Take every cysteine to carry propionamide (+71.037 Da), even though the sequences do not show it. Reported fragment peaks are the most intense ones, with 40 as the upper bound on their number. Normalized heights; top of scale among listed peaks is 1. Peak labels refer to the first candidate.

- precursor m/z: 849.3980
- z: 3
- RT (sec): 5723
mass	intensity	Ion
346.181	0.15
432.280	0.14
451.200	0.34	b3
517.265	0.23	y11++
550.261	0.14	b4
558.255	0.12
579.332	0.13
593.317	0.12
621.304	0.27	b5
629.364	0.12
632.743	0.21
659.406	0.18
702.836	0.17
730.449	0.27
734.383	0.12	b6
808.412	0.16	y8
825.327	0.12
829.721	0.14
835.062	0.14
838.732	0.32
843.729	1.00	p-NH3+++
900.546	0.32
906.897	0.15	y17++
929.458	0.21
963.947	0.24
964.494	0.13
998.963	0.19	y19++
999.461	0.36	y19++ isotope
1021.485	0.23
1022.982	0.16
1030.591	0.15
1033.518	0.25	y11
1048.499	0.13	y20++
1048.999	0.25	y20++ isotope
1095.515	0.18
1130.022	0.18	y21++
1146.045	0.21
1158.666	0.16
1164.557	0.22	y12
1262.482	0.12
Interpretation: LCYVALDFEQEMAT[Dehydrated]AASSSSLEK
Conf.: outside chance
Lower-ranked matches: n/a
Precursor neutral mass: 2545.172 Da

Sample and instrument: This one is from Homo sapiens. Experimental condition: material: cerebral cortex; clinical group: chronic traumatic encephalopathy; extract: sarkosyl-insoluble fraction. The protein sample was treated with trypsin for digestion. Data were collected on timsTOF Pro.